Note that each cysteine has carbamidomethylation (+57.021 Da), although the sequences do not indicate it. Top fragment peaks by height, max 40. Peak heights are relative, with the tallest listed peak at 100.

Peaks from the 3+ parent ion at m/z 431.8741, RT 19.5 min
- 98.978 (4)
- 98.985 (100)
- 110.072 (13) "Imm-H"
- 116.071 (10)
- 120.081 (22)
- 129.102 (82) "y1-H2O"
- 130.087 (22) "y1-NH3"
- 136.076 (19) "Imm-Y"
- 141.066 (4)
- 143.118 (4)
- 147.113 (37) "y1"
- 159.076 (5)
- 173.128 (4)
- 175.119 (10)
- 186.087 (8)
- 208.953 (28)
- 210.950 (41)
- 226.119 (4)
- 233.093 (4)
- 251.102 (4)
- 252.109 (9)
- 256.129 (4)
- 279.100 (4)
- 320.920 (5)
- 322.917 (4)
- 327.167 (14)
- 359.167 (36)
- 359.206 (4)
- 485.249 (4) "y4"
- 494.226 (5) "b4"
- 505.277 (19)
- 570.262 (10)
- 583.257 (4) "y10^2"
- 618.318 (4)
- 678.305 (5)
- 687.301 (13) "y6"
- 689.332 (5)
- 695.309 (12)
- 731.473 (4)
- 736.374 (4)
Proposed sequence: KYDSLSDHNSK (confident)
Calculated mass: 1292.5997 Da
Bond coverage: 5 of 10
Protein: Zinc fingers and homeoboxes protein 2 (ZHX2, Q9Y6X8)
Location: 121-131
Order not fixed by the main ion series: Y2-S4, S6-D7, H8-S10

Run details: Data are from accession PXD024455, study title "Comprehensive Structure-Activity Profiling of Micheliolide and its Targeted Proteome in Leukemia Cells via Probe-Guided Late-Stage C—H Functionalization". Sample origin: Homo sapiens. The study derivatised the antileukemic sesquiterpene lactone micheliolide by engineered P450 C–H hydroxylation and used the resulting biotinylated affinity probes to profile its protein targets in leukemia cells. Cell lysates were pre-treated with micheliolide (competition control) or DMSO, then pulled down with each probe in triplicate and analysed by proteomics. Experimental condition: strain: M9-ENL1; material: cell lysate; extract: neutravidin pull-down with biotinylated micheliolide probe. The sample was digested using trypsin. Instrument: Q Exactive Plus, HCD.